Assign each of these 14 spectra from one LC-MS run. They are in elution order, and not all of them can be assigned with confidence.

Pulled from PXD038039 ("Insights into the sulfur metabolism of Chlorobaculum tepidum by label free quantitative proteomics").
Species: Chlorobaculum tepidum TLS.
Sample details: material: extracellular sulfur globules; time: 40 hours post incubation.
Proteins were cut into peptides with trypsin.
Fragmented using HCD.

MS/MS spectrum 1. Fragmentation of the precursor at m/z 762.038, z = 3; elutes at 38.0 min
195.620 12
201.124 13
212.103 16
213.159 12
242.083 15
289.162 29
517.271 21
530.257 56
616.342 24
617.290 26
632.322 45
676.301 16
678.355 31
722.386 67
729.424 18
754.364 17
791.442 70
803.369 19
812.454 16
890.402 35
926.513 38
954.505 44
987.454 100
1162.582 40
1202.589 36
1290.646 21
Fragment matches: 987.454 [y9], 791.442 [b7], 530.257 [y5], 954.505 [b8], 926.513 [a8], 890.402 [y8], 678.355 [b6], 617.290 [y6], 803.369 [y7], 212.103 [internal-PN]
Putative peptide: RLTYSGIYNTQPSWSPNGDK (0.90)
Likely also present: M[Oxidation]SGAGNDFIVIDNR (2+, m/z 762.86): 289.162 [y2], 517.271 [y4], 616.342 [y5], 729.424 [y6], 1162.582 [y10], 1290.646 [y12]

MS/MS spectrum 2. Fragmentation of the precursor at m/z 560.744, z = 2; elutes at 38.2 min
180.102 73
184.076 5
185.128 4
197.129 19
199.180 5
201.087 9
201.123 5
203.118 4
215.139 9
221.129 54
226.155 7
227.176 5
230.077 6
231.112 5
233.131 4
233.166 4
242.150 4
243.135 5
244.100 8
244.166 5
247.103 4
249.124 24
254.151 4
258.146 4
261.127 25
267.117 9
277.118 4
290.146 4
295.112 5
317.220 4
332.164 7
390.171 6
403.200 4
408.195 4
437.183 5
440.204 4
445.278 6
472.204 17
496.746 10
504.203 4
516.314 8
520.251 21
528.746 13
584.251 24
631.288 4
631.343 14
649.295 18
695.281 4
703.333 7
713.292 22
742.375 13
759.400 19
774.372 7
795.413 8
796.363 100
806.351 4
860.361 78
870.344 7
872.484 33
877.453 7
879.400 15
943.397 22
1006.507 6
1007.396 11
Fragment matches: 796.363 [y6-CH4SO], 860.361 [y6], 261.127 [b2], 584.251 [y4], 713.292 [y5], 943.397 [y7-CH4SO], 520.251 [y4-CH4SO], 197.129 [b2-CH4SO], 649.295 [y5-CH4SO], 472.204 [y7-CH4SO++], 528.746 [p-CH4SO++], 1007.396 [y7], 437.183 [y3], 504.203 [y7++], 695.281 [y5-H2O], 290.146 [y2], 408.195 [b3], 233.131 [a2]
Putative peptide: IM[Oxidation]FEFM[Oxidation]DR (0.99)
Likely also present: TFLQDAGAGLK (2+, m/z 560.80): 249.124 [b2], 317.220 [y3], 445.278 [y5], 516.314 [y6], 631.343 [y7], 759.400 [y8], 872.484 [y9]

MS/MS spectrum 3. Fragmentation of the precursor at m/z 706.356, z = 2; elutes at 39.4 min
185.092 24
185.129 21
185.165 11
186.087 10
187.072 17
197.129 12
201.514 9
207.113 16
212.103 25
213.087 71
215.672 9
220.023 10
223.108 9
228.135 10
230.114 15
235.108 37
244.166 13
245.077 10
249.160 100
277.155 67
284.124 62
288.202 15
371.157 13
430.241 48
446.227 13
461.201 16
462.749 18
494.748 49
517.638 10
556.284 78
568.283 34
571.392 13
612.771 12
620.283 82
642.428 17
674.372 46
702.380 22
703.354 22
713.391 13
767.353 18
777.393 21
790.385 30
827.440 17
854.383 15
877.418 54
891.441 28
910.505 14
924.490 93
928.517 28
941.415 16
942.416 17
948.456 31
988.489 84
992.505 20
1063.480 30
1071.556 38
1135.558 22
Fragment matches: 249.160 [a2], 924.490 [y9-CH4SO], 988.489 [y9], 277.155 [b2], 494.748 [y9++], 430.241 [y4], 1071.556 [y10-CH4SO], 568.283 [y10++], 891.441 [y8], 1135.558 [y10], 777.393 [y7], 462.749 [y9-CH4SO++], 827.440 [y8-CH4SO], 446.227 [y8++], 713.391 [y7-CH4SO]
Putative peptide: YIFPNSM[Oxidation]LPSAR (0.90)

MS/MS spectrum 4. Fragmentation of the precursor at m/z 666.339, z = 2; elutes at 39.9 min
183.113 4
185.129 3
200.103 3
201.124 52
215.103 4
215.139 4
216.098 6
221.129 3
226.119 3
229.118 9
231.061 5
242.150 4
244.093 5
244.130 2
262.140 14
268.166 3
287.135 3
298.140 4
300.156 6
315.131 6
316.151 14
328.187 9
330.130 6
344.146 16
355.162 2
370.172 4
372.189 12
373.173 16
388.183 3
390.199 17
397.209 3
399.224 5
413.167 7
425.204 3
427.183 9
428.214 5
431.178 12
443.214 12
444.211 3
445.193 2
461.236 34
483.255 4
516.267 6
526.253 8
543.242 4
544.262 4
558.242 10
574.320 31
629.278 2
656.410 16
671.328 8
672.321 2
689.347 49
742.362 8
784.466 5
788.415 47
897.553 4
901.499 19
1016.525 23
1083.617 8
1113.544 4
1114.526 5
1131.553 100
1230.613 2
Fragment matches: 1131.553 [y10], 201.124 [b2], 689.347 [y6], 788.415 [y7], 461.236 [y4], 574.320 [y5], 1016.525 [y9], 901.499 [y8], 390.199 [y3], 373.173 [y3-NH3], 344.146 [internal-DDL], 316.151 [b3], 262.140 [y2], 431.178 [b4], 443.214 [internal-VDDL], 372.189 [y3-H2O], 328.187 [internal-DLV], 229.118 [internal-DL], 526.253 [b5-H2O], 413.167 [b4-H2O], 330.130 [internal-VDD], 315.131 [internal-AQD], 216.098 [internal-QD-CO], 516.267 [a5], 300.156 [internal-DLA], 231.061 [internal-DD], 428.214 [internal-DLAQ], 399.224 [internal-VDLA], 1114.526 [y10-NH3], 244.093 [internal-QD], 298.140 [b3-H2O], 544.262 [b5], 215.103 [internal-VD], 1113.544 [y10-H2O], 183.113 [b2-H2O], 200.103 [internal-AQ], 185.129 [internal-LA], 444.211 [y4-NH3], 244.130 [y2-H2O], 672.321 [y6-NH3], 1230.613 [y11]
Putative peptide: TVDDLVDLAQDK (0.99)
Likely also present: FTGELQPGITLR (2+, m/z 666.37): 656.410 [y6], 784.466 [y7], 897.553 [y8], 1083.617 [y10]

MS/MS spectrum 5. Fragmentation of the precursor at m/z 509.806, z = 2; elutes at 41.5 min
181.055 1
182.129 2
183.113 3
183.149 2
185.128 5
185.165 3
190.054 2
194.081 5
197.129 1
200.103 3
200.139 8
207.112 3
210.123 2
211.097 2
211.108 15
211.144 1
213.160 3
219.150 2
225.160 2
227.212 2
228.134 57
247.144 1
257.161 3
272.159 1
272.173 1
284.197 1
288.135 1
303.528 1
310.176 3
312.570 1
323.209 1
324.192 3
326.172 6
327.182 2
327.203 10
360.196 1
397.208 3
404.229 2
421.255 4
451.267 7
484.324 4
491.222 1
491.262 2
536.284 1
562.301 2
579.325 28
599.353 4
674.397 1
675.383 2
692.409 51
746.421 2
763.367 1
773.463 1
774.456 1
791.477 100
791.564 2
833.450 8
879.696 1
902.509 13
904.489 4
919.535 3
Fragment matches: 791.477 [y7], 228.134 [b2], 692.409 [y6], 579.325 [y5], 211.108 [b2-NH3], 902.509 [y8-NH3], 327.203 [b3], 200.139 [a2], 451.267 [y8-H2O++], 185.128 [internal-LA], 421.255 [y3], 919.535 [y8], 310.176 [b3-NH3], 213.160 [internal-VL], 257.161 [y2-NH3], 185.165 [internal-VL-CO], 491.262 [y4-NH3], 404.229 [y3-NH3], 210.123 [b2-H2O], 675.383 [y6-NH3], 562.301 [y5-NH3], 219.150 [internal-FV-CO], 773.463 [y7-H2O], 774.456 [y7-NH3], 247.144 [internal-FV], 272.159 [internal-LAS], 674.397 [y6-H2O], 284.197 [internal-VLA]
Putative peptide: VQVLASFVR (0.99)

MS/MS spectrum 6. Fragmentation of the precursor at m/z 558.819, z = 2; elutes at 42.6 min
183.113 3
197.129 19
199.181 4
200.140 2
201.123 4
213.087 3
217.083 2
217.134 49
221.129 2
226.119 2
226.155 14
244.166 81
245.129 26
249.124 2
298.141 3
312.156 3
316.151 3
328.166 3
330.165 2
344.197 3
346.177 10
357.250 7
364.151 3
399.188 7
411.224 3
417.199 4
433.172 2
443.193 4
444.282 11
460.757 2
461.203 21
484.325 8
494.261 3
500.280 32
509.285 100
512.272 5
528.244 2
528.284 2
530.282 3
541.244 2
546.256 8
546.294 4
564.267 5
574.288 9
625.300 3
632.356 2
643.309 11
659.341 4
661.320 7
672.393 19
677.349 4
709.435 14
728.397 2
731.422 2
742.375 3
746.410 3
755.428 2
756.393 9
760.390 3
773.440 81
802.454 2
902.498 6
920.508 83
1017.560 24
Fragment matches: 509.285 [y9++], 920.508 [y8], 244.166 [y2], 773.440 [y7], 217.134 [internal-PF-CO], 500.280 [y9-H2O++], 245.129 [internal-PF], 1017.560 [y9], 461.203 [internal-PFTD], 197.129 [b2], 672.393 [y6], 226.155 [y2-H2O], 444.282 [y4], 346.177 [internal-PFT], 574.288 [internal-PFTDI], 357.250 [y3], 661.320 [internal-PFTDIS], 902.498 [y8-H2O], 201.123 [internal-IS], 417.199 [internal-TDIS], 742.375 [b7-H2O], 312.156 [internal-TDI-H2O], 760.390 [b7], 344.197 [b3], 364.151 [internal-FTD], 183.113 [internal-IS-H2O], 328.166 [internal-PFT-H2O], 249.124 [internal-FT], 755.428 [y7-H2O], 221.129 [internal-FT-CO], 460.757 [y8++], 217.083 [internal-TD], 330.165 [internal-TDI]
Putative peptide: VPFTDISLPK (0.99)
Likely also present: SDLAVIGTWR (2+, m/z 559.30): 316.151 [b3], 632.356 [y5], 731.422 [y6], 802.454 [y7]

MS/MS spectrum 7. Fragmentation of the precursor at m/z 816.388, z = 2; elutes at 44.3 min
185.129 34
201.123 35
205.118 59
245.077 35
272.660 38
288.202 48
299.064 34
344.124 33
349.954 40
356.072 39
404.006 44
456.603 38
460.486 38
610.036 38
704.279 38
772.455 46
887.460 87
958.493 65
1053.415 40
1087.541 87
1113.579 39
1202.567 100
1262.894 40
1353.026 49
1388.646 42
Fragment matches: 1202.567 [y10], 887.460 [y7], 1087.541 [y9], 958.493 [y8], 1388.646 [y11]
Putative peptide: AATWDEAYSYIVSR (0.90)

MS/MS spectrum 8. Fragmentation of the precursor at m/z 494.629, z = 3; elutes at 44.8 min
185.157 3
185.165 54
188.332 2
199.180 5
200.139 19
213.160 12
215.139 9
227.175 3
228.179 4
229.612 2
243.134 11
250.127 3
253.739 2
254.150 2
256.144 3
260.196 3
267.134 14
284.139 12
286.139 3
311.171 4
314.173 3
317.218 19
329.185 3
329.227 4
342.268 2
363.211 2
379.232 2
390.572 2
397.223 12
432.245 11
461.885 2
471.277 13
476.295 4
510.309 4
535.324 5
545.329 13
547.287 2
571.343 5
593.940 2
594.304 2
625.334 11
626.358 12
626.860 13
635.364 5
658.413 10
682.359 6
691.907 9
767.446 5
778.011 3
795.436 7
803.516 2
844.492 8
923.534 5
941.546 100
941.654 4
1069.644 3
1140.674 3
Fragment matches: 941.546 [y8], 185.165 [a2], 200.139 [internal-AK], 317.218 [y3], 626.860 [y11-H2O++ iso1], 545.329 [y5], 471.277 [y8++], 397.223 [internal-PWL], 213.160 [b2], 284.139 [internal-PW], 626.358 [y11-H2O++], 243.134 [internal-LE], 432.245 [y4], 625.334 [internal-PWLLD], 658.413 [y6], 691.907 [y12++], 215.139 [internal-LE-CO], 844.492 [y7], 682.359 [internal-PWLLDG], 535.324 [y9++], 635.364 [y11++], 923.534 [y8-H2O], 199.180 [internal-LL-CO], 510.309 [internal-PWLL], 311.171 [internal-EAK-H2O], 227.175 [internal-LL], 314.173 [internal-LEA], 1140.674 [y10], 256.144 [internal-PW-CO], 286.139 [internal-LDG], 329.185 [internal-EAK], 260.196 [y2], 1069.644 [y9]
Putative peptide: VLEAKPWLLDGIK (0.99)

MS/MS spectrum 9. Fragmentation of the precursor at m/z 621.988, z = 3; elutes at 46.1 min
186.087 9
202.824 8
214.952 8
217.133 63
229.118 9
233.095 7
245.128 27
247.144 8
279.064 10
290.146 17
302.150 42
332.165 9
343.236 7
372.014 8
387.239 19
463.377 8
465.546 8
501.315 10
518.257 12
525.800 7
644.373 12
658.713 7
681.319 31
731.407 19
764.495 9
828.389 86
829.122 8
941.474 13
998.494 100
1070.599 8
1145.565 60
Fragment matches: 731.407 [y6], 501.315 [y4], 332.165 [b3], 1070.599 [y9], 233.095 [b2]
Putative peptide: TMVFVTDPELTEVVQR (0.90)

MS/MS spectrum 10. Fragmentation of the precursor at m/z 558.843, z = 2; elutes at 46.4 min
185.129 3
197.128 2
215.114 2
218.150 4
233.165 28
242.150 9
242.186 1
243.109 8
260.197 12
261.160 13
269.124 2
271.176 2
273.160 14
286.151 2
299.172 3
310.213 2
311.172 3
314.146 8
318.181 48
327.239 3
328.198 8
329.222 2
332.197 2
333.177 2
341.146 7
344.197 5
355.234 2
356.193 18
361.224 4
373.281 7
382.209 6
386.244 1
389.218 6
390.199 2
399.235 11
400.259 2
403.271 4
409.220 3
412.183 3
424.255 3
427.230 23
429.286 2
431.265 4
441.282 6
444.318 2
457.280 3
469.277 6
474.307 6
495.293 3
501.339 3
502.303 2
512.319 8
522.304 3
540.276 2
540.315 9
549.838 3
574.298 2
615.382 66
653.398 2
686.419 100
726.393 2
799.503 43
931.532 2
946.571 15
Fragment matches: 686.419 [y8], 615.382 [y7], 318.181 [b3], 799.503 [y9], 233.165 [internal-LF-CO], 946.571 [y10], 261.160 [internal-LF], 260.197 [y2], 242.150 [internal-LAG], 243.109 [internal-AGGG], 373.281 [y3], 474.307 [a5], 389.218 [internal-FLAG], 403.271 [a4], 431.265 [b4], 299.172 [internal-LAGG], 501.339 [y5], 549.838 [p-H2O++], 185.129 [internal-LA], 355.234 [internal-GALI], 332.197 [internal-FLA], 444.318 [y4], 502.303 [b5], 400.259 [y9++], 726.393 [b9-H2O], 242.186 [y2-H2O]
Putative peptide: GLFLAGGGALIK (0.99)

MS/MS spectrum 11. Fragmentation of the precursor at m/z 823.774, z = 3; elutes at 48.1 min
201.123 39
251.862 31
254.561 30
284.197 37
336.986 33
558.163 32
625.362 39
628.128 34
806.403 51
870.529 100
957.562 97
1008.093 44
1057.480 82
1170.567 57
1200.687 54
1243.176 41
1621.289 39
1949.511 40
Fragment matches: 870.529 [y8], 957.562 [y9], 1057.480 [b10], 1170.567 [b11], 1200.687 [y12], 201.123 [internal-LS], 284.197 [b3]
Putative peptide: IGLSDDNNVEIVSGVSPSDVILVK (0.90)

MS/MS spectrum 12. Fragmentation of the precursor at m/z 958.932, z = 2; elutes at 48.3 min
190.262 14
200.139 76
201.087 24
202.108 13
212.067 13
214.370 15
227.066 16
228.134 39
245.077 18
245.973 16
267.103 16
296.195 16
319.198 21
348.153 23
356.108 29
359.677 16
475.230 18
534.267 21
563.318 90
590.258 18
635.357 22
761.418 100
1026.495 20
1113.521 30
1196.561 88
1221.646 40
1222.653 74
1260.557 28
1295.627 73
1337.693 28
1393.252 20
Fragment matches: 1196.561 [y10-CH4SO], 1295.627 [y11-CH4SO], 1113.521 [y9], 356.108 [b3-H2O], 1260.557 [y10], 635.357 [y5], 1026.495 [y8], 245.077 [b2], 227.066 [b2-H2O]
Putative peptide: EDEALVM[Oxidation]SFDEFEAIR (0.90)

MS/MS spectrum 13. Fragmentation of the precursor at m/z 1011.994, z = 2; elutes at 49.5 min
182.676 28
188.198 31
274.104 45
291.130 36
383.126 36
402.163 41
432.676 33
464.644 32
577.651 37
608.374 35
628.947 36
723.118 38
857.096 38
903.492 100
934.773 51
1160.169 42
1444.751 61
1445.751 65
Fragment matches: 903.492 [y8], 1445.751 [y13-CH4SO iso1], 1444.751 [y13-CH4SO], 274.104 [b3], 402.163 [b4]
Putative peptide: SGEQLPFDVM[Oxidation]PFLNDAVK (0.60)

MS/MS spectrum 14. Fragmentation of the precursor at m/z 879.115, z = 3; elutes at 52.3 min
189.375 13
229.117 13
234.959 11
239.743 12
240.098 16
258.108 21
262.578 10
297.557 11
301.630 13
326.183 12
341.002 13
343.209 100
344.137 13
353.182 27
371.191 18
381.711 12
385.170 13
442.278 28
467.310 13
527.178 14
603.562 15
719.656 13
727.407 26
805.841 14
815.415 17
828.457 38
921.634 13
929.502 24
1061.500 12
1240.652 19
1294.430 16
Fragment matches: 343.209 [y3], 828.457 [y8], 442.278 [y4], 353.182 [b3-H2O], 727.407 [y7], 929.502 [y9], 258.108 [b2], 1240.652 [y12-CH4SO], 371.191 [b3], 240.098 [b2-H2O], 229.117 [internal-DI], 326.183 [y3-NH3]
Putative peptide: EQLLGQYLASDIIDM[Oxidation]TTGEVVPAR (0.90)